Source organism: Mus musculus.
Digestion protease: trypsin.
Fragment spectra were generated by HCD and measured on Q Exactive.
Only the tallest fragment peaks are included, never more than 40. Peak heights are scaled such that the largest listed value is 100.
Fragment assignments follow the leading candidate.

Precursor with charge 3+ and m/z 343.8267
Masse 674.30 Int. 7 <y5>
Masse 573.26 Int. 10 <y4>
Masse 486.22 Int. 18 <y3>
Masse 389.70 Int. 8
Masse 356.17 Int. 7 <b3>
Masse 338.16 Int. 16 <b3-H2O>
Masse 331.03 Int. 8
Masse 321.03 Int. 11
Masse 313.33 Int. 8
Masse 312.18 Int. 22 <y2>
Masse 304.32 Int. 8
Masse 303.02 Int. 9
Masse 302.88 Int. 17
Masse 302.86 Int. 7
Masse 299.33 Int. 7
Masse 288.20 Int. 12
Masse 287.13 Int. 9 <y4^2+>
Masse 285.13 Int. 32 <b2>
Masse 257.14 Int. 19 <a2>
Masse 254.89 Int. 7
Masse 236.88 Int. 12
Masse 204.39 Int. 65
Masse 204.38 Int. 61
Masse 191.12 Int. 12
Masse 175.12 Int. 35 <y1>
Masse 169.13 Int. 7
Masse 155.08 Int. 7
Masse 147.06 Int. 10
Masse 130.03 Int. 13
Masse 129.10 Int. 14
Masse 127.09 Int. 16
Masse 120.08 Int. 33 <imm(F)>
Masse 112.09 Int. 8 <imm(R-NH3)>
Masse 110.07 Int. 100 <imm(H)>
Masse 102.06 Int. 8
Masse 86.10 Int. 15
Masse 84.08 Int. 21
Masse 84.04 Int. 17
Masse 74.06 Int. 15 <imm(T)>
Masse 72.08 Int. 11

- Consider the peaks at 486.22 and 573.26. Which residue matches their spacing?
  Gap 87.04: serine (S), residue mass 87.03.

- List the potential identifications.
  HFATSC(pam)HR (confidence 0.90)